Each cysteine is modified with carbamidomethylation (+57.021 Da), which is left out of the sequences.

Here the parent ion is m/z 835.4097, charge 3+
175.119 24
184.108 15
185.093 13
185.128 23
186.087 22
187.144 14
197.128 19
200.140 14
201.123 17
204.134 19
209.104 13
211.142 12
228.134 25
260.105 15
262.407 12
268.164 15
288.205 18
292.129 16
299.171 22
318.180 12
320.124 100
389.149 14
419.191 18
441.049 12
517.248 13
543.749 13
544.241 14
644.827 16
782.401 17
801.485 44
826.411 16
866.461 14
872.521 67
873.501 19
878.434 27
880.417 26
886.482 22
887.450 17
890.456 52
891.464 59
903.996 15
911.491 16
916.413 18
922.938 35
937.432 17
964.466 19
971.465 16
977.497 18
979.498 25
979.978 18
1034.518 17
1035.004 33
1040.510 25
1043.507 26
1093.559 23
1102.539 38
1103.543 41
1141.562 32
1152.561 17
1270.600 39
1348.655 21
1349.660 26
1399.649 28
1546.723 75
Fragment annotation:
mz,ion
320.12,b3
1546.72,y13
1270.60,y11
922.94,y16 2+
1035.00,y18-NH3 2+
1141.56,y10
1399.65,y12
878.43,y15-H2O 2+
1043.51,y18 2+
1040.51,y9
979.50,y17 2+
299.17,int. IAN
419.19,b4
1034.52,y18-H2O 2+
201.12,y2-NH3
292.13,a3
200.14,y2-H2O
Putative peptide: DGFVQIANIFEETANNEKEHAK
Confidence: 90%
PTMs: none
Molecular formula: C109H166N30O38
Calculated mass: 2503.1979 Da
Mass error: +3.7 ppm
Explained intensity: 35%
Cleavages seen: 9 of 21
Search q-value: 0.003
Protein: Rubrerythrin (HMP0721_1894, E6MIQ9)
Species: Pseudoramibacter alactolyticus

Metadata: The study's record names Anaerostipes caccae and Pseudoramibacter alactolyticus. Experimental condition: material: cells; time: mid-exponential phase. The proteins underwent trypsin digestion. Precursors were fragmented using HCD; instrument: Q Exactive.